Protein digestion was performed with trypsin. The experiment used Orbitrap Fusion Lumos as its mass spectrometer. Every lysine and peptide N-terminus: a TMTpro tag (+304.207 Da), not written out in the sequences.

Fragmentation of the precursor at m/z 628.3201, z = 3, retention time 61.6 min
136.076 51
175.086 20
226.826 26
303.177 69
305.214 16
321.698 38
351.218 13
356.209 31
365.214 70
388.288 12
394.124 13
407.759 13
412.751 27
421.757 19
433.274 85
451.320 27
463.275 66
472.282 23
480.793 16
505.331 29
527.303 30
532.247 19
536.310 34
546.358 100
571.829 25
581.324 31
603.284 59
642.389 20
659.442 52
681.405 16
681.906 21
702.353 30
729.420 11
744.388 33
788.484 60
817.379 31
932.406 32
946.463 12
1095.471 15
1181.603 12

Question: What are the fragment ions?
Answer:
* 546.36 = b2+
* 433.27 = b1+
* 303.18 = y2+
* 788.48 = b4+
* 603.28 = y5+
* 659.44 = b3+
* 136.08 = imm(Y)
* 932.41 = y8+
* 817.38 = y7+
* 702.35 = y6+
* 532.25 = y4+
* 305.21 = whole tag
* 1095.47 = y9+
* 394.12 = YDD internal
* 1181.60 = b7+

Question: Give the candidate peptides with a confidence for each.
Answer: QLLEYDDVANDQR [0.99]

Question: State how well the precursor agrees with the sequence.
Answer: Theory gives m/z 628.3204; the error is then -0.4 ppm.

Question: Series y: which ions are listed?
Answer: y2, y4, y5, y6, y7, y8 and y9.

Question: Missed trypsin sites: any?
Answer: No missed sites.

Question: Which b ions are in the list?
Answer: b1, b2, b3, b4 and b7.